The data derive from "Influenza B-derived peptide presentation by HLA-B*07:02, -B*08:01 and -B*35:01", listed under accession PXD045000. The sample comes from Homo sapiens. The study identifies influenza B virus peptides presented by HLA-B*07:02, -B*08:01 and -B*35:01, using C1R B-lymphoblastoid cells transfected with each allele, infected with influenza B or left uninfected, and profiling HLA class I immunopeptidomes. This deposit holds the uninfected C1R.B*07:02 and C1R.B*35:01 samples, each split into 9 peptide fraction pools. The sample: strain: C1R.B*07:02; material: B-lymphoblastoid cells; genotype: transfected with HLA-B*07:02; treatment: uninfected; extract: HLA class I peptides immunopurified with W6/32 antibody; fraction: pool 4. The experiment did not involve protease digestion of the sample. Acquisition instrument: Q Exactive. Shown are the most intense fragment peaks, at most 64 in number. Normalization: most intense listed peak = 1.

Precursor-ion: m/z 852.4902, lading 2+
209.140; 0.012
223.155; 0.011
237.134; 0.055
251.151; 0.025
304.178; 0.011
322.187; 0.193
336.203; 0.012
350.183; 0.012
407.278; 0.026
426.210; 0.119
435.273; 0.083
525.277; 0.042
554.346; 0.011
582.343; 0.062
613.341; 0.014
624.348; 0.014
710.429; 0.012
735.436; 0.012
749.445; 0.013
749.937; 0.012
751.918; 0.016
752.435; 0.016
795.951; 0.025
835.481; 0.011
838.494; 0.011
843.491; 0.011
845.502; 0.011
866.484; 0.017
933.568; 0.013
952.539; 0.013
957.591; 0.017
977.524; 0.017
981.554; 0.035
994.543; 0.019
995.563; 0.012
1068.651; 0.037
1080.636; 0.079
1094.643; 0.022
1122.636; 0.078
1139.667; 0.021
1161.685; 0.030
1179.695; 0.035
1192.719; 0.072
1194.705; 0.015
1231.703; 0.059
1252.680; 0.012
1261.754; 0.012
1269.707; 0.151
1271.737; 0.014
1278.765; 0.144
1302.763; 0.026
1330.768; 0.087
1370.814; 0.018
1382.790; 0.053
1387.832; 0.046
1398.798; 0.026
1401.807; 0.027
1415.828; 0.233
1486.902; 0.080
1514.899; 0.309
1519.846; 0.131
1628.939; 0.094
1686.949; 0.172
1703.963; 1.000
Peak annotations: 426.210: y_4, 525.277: y_5, 624.348: y_6, 752.435: y_7, 866.484: y_8, 994.543: y_9, 1122.636: y_10, 1269.707: y_11, 1382.790: y_12, 1519.846: y_13, 795.951: y_14^2, 322.187: b_3, 435.273: b_4, 582.343: b_5, 710.429: b_6, 838.494: b_7, 952.539: b_8, 1080.636: b_9, 1179.695: b_10, 1278.765: b_11, 1415.828: b_12, 1514.899: b_13, 1628.939: b_14, 977.524: y_9-NH3, 1252.680: y_11-NH3, 751.918: y_13-NH3^2, 304.178: b_3-H2O, 1161.685: b_10-H2O, 1261.754: b_11-NH3, 1398.798: b_12-NH3, 749.445: b_13-NH3^2, 407.278: a_4, 554.346: a_5, 1387.832: a_12, 1486.902: a_13, 843.491: prec-H2O^2, 1703.963: prec, 209.140: VH-CO internal, 223.155: HL-CO internal, 237.134: VH internal, 251.151: HL internal, 336.203: VVH internal
Proposed peptides:
#1 IAHLFKQNKVVHVNG [99%]
Theoretical neutral mass: 1702.9631 Da
Precursor mass error: +1.6 ppm
Bonds covered: 14 of 14
From protein: Dihydrolipoyl dehydrogenase, mitochondrial (DLD, P09622)
Protein positions: 138-152
Stretches of unproven order: none